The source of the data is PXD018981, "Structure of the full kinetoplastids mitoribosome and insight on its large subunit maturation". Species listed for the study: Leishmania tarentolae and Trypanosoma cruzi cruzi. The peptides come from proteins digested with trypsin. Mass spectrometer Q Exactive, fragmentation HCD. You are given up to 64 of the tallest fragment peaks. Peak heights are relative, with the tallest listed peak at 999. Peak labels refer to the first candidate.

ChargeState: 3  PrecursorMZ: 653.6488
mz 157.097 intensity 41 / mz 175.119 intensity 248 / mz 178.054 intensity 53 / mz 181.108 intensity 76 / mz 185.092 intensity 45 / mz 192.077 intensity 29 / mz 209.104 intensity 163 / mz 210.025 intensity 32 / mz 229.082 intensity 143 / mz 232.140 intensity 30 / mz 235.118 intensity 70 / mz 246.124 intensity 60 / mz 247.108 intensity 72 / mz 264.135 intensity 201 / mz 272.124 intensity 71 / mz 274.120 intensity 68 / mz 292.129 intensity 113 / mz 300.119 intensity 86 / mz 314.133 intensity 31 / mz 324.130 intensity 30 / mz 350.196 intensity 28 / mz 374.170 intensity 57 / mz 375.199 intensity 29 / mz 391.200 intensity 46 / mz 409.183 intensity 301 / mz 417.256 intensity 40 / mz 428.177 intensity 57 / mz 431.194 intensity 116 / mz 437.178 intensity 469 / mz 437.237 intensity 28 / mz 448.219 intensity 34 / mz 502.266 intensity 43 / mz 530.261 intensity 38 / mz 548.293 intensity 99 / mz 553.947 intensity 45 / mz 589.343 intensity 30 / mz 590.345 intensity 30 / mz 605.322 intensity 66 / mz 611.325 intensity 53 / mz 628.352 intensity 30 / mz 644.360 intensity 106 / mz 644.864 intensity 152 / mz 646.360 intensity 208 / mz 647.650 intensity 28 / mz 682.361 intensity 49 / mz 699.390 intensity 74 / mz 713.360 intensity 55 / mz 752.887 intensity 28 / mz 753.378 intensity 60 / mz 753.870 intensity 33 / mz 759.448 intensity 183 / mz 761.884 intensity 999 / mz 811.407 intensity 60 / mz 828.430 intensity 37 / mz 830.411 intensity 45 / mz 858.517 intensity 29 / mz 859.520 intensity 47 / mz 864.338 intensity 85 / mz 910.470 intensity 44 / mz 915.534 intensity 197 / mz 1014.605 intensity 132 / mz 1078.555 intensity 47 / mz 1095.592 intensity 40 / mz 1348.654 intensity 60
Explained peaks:
int PS-CO: 157.10
y1: 175.12
int AH-CO: 181.11
int PS: 185.09
int AH: 209.10
b2: 229.08
int HP: 235.12
a3: 272.12
b3: 300.12
int PSE: 314.13
int DAH: 324.13
y6 2+: 350.20
y3: 375.20
a4: 409.18
int PSEN: 428.18
b4: 437.18
y10 2+: 548.29
y15 3+: 553.95
y11 2+: 605.32
y5-NH3: 611.33
y5: 628.35
precursor-H2O 3+: 647.65
y6-NH3: 682.36
y6: 699.39
y13 2+: 713.36
y14-H2O 2+: 752.89
y14-NH3 2+: 753.38
y14 2+: 761.88
y7-NH3: 811.41
y7: 828.43
y15 2+: 830.41
b8: 864.34
y8-NH3: 910.47
y10-NH3: 1078.56
y10: 1095.59
Match: [Acetyl]-ADAHPSENPAVEAPRAER
Probability correct: 99%
Other possibilities: -
Molecular formula: C81H127N27O30
Precursor error: +0.2 ppm
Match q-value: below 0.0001
Source protein: Small ribosomal subunit protein uS5 (LtaPh_3204800, A0A640KQS2)
Protein positions: 2-19
Protein's organism: Leishmania tarentolae
Precursor neutral mass: 1957.925 Da
Another precursor seems to contribute: QYVGVLGTAGKGR (2+), giving y2 232.14, b2 292.13, b3 391.20, y4 417.26, b4 448.22, y6 589.34, y7 646.36, y8 759.45, y9 858.52, y10 915.53, y11 1014.61